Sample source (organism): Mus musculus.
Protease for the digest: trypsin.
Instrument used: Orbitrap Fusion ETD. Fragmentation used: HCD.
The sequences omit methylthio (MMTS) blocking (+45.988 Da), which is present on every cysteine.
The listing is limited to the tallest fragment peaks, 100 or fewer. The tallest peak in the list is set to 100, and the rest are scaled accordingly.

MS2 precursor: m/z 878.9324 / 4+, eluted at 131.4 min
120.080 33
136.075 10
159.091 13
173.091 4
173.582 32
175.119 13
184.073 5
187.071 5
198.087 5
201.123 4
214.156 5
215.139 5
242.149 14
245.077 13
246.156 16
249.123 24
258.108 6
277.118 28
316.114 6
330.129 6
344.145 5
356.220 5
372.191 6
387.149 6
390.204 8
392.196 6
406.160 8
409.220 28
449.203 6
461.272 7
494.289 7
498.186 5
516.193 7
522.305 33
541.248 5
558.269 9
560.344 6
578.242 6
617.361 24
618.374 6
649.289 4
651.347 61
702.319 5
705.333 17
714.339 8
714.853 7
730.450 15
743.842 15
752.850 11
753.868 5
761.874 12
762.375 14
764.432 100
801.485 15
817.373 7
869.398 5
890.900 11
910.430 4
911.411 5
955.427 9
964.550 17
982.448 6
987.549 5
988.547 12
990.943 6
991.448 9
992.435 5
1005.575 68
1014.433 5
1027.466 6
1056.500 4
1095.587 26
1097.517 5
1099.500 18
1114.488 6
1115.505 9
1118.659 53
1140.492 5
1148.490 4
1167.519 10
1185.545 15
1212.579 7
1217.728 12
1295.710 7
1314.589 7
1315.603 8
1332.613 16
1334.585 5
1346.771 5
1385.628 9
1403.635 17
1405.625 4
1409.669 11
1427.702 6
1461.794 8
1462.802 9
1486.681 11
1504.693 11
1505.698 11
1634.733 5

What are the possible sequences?
EFLWQEGHSAFATFEEAADEVLQILELYAR - confident

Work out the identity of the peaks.
764.432 y6
1005.575 y8
651.347 y5
1118.659 y9
522.305 y4
120.080 immonium F
277.118 b2
409.220 y3
249.123 a2
1403.635 b12
246.156 y2
1332.613 b11
1185.545 b10
743.842 b13-H2O²⁺
242.149 internal-LQ
159.091 immonium W
175.119 y1
245.077 internal-DE
988.547 y8-NH3
1217.728 y10
1486.681 b13-H2O
752.850 b13²⁺
1505.698 b13 isotope
1504.693 b13
890.900 b15²⁺
1167.519 b10-H2O
136.075 immonium Y
1385.628 b12-H2O
955.427 b16²⁺
1462.802 y12 isotope
558.269 b4-H2O
991.448 b17²⁺ isotope
390.204 b3
406.160 internal-FEE
1461.794 y12
1315.603 b11-H2O isotope
1314.589 b11-H2O
817.373 b14-H2O²⁺
494.289 y8-H2O²⁺
1114.488 b9
449.203 internal-ATFE
372.191 b3-H2O
330.129 internal-EEA
387.149 internal-EAAD
392.196 y3-NH3
316.114 internal-ADE
1027.466 b8
990.943 b17²⁺
258.108 internal-QE
982.448 b17-NH3²⁺
702.319 b12²⁺
187.071 internal-EG
1634.733 b14-NH3
214.156 internal-LQ-CO
987.549 y8-H2O
344.145 internal-DEV
1346.771 y11
356.220 internal-ILE
1148.490 b20²⁺
173.091 internal-AT

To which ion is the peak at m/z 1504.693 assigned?
Ion: b13. m/z: 1504.693. Corresponds to the first 13 residues (EFLWQEGHSAFAT), charge 1+.